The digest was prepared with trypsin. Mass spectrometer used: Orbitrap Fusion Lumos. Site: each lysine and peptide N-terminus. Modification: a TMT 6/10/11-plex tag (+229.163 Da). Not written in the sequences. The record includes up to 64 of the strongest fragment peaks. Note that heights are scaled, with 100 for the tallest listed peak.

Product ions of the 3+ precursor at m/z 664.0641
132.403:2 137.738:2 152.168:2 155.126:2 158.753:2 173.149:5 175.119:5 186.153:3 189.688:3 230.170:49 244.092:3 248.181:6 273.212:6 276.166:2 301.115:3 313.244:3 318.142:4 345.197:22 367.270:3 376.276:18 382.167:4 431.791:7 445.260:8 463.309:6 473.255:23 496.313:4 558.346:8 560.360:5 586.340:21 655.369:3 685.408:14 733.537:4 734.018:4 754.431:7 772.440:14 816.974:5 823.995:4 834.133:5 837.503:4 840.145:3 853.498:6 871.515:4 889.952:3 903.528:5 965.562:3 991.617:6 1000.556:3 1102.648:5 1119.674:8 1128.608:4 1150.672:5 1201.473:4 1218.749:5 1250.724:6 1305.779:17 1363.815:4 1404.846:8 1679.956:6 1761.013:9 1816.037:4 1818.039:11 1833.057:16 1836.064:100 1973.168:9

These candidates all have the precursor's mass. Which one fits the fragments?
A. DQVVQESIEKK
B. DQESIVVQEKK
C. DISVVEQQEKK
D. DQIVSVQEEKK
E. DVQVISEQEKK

Option D: DQIVSVQEEKK.

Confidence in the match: near certain
Labelled peaks: 230.170 (tag ion) | 345.197 (b1) | 367.270 (y2 2+) | 376.276 (y1) | 431.791 (y3 2+) | 445.260 (a2) | 473.255 (b2) | 496.313 (y4 2+) | 558.346 (a3) | 586.340 (b3) | 685.408 (b4) | 733.537 (y2) | 754.431 (b5-H2O) | 772.440 (b5) | 853.498 (b6-H2O) | 871.515 (b6) | 991.617 (y4) | 1102.648 (y5-NH3) | 1119.674 (y5) | 1128.608 (b8) | 1218.749 (y6) | 1305.779 (y7) | 1404.846 (y8)